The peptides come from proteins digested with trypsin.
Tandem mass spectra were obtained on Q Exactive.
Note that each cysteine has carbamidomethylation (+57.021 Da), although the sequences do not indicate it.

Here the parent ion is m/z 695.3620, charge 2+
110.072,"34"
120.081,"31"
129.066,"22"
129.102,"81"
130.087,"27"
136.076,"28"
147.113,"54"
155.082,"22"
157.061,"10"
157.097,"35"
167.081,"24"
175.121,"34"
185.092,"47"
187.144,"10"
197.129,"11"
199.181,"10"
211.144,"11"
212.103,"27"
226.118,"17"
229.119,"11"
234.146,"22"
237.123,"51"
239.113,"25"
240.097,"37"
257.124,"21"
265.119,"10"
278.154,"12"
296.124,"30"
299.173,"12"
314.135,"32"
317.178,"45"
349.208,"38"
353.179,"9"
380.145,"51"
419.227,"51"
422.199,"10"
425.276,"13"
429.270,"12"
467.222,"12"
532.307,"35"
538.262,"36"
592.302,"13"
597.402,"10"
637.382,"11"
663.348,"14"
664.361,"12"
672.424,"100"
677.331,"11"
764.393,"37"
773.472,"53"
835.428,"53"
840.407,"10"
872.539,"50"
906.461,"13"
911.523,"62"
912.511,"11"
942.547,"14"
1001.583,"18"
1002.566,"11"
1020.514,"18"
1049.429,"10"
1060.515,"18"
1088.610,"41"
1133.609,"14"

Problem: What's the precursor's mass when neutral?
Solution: 1388.709 Da, from (m/z − 1.00728) × 2.

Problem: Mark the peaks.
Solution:
129.10 → y1-H2O
130.09 → y1-NH3
147.11 → y1
234.15 → y2
239.11 → b2-H2O
240.10 → b2-NH3
257.12 → b2
299.17 → internal LNA
353.18 → b3-NH3
419.23 → y4
467.22 → b4-NH3
532.31 → y5
538.26 → b5-NH3
663.35 → y6
764.39 → y7
835.43 → y8
840.41 → b8-H2O
906.46 → y9
1020.51 → y10
1133.61 → y11

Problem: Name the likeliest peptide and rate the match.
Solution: QQLNAATMLGQSK (0.99)

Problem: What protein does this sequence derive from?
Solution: Multifunctional fusion protein (LOC551113, A0A7M7GYT3), residues 144 to 156.

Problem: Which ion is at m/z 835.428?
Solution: At m/z 835.428: y8, corresponding to the last 8 residues (ATMLGQSK), charge 1+.

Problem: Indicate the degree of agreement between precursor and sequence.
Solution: The error is +0.9 ppm relative to the theoretical m/z of 695.3614.

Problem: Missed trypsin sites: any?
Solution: Missed cleavages: none.